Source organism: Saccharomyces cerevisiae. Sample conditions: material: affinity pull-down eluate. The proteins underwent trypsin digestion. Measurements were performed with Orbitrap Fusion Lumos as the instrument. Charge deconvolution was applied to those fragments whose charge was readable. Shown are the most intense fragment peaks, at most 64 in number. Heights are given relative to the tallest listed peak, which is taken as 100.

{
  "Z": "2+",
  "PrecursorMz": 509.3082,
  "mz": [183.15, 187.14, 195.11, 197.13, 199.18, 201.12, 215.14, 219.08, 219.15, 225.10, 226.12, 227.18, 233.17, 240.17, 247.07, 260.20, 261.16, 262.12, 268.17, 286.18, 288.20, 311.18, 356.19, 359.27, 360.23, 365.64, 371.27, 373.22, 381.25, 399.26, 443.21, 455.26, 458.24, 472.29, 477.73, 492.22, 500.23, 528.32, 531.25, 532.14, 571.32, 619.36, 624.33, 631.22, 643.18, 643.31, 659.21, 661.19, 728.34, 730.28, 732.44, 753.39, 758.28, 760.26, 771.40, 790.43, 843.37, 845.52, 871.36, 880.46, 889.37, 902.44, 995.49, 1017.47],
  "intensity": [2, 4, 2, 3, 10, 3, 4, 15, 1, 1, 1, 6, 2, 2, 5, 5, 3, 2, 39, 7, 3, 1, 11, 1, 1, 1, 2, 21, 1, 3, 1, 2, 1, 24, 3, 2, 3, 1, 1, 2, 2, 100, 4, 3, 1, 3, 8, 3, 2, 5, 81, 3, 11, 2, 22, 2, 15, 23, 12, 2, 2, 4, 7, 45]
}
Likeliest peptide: ATILFVPTR, 0.99
Modified residues: none
Formula: C48H80N12O12
Monoisotopic mass: 1016.6019 Da
Precursor error: -0.0 ppm
Intensity explained: 62%
Cleavages seen: 5 of 8
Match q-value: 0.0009
Protein: ATP-dependent RNA helicase DBP10 (DBP10, Q12389)
Position in protein: 434-442
Observed mass: 1016.602 Da
Stretches of unproven order: A1-T2, P7-R9
Ion assignments:
- y5, 619.36
- y6, 732.44
- b3-18, 268.17
- y4, 472.29
- y7, 845.52
- y3, 373.22
- y3-17, 356.19
- internal IL-28, 199.18
- b3, 286.18
- internal IL, 227.18
- internal TI-28, 187.14
- internal TI, 215.14
- internal LF, 261.16
- b4, 399.26
- internal VP, 197.13
- internal LF-28, 233.17
- a4, 371.27
- y4-17, 455.26
- b5-18, 528.32
- b4-18, 381.25
- internal LFV, 360.23